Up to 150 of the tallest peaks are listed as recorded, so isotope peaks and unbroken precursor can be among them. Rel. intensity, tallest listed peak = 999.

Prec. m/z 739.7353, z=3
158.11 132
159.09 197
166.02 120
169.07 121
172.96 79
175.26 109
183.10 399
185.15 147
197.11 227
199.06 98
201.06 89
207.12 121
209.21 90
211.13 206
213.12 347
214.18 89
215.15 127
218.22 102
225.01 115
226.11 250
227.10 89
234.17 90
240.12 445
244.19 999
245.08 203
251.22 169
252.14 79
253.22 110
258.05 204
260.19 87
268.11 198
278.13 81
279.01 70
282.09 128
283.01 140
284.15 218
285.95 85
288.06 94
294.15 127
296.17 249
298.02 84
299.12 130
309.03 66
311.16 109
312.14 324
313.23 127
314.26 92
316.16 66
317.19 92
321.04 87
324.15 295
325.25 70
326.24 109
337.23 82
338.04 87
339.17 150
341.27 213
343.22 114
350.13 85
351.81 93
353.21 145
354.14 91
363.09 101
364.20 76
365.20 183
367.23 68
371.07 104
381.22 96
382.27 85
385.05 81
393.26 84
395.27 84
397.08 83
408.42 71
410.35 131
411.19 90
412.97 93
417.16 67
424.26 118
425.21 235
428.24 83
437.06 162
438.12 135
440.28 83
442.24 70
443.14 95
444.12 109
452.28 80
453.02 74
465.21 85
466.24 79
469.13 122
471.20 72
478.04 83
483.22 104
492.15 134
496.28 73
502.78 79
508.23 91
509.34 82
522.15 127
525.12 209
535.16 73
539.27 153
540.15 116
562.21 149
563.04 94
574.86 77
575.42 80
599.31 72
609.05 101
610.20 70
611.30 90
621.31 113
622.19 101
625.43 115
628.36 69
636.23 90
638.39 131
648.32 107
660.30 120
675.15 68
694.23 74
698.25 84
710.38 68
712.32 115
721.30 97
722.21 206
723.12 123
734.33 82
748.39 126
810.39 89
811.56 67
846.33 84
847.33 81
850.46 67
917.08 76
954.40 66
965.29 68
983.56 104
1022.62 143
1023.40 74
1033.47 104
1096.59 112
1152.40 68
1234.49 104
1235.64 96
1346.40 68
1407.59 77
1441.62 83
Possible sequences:
1. KEIGPLATPDVLHWTDSLPK (99%)
Modifications: none
Calculated mass: 2216.1841 Da
Precursor error: -0.0 ppm
Bond coverage: 13 of 19
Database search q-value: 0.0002
Organism: Escherichia coli
Residues the ladder does not order: K1-E2, A7-T8, P9-D10, T15-D16, S17-L18, P19-K20
Assignments: y2 244.19, b2-18 240.12, y2-18 226.11, b5 525.12, b2 258.05, Imm-W 159.09, y3-18 339.17, b10 1022.62, b6 638.39, y6 660.30, a3 343.22, b6-17 or b17^3 621.31, y9 1096.59, y4 444.12, b3 371.07, y8 983.56, b12 1234.49, b12+i 1235.64, b5-17 508.23, b8 810.39, y7 846.33, b4 428.24, b10-18^2 502.78, y12 1407.59

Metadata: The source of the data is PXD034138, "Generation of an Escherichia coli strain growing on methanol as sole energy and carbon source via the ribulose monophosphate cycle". The sample was taken from Escherichia coli. Recorded for this sample: material: cells. Enzyme used for proteolysis: trypsin. The experiment used Orbitrap Fusion Lumos as its mass spectrometer. Fragments were measured at unit resolution, so match them within 0.5 m/z.